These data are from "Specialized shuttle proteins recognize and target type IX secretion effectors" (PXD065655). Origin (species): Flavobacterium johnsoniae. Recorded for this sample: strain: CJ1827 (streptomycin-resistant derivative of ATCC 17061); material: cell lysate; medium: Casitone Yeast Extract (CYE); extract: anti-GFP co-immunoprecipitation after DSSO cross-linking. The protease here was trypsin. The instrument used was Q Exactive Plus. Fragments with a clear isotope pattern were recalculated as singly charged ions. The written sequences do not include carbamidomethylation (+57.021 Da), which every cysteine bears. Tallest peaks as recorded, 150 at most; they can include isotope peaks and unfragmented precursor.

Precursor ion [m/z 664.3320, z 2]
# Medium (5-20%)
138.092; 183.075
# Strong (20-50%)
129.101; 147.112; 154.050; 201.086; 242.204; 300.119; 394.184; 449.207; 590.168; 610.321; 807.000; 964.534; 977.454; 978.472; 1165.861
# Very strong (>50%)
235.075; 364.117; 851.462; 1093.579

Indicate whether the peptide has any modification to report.
Yes, as follows: oxidation on M2.

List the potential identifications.
SM(+15.99)EIIQSVNYK
How sure: 0.99

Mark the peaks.
* 851.462 = y7
* 364.117 = b3
* 235.075 = b2
* 1093.579 = y9
* 129.101 = y1-H2O
* 610.321 = y5
* 300.119 = b3-CH4SO
* 147.112 = y1

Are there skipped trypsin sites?
The peptide contains none.

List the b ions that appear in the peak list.
b2 and b3.

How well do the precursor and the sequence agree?
The calculated m/z is 664.3318, so the error is +0.4 ppm.